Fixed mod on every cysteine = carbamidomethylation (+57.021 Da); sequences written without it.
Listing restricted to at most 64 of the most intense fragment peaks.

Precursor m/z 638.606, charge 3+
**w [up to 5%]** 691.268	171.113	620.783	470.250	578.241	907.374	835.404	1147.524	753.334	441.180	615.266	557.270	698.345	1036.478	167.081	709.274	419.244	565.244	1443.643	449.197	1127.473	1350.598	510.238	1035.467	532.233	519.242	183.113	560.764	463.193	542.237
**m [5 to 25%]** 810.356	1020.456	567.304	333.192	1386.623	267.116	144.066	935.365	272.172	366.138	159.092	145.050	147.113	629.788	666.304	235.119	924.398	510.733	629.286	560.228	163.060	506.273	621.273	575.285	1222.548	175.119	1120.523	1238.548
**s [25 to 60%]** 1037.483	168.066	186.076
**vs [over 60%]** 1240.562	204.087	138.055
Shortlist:
* IN(+876.32)GSCSFPR	90%
Modified residues: an N-glycan of composition HexNAc2Hex2Fuc1 on N2; Monoisotopic mass: 1912.7983 Da; Intensity explained: 69%; Bonds covered: 8 of 8; Neutral mass: 1912.796 Da; Stretches of unproven order: none
What each peak is: 175.119 -> y(1) | 272.172 -> y(2) | 419.244 -> y(3) | 506.273 -> y(4) | 666.304 -> y(5) | 753.334 -> y(6) | 810.356 -> y(7) | 924.398 -> y(8) | 907.374 -> y(8)-NH3 | 138.055 -> oxonium HexNAc fragment | 144.066 -> oxonium HexNAc fragment | 168.066 -> oxonium HexNAc-2H2O | 186.076 -> oxonium HexNAc-H2O | 204.087 -> oxonium HexNAc | 366.138 -> oxonium HexHexNAc | 519.242 -> Y0 2+ | 620.783 -> Y1 2+ | 1037.483 -> Y0 | 1240.562 -> Y1 | 1386.623 -> Y1+Fuc | 1443.643 -> Y2

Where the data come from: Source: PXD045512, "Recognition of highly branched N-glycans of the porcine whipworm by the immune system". Sample: Trichuris suis. The proteins had been digested by trypsin. The mass spectrometer used for acquisition was Q Exactive.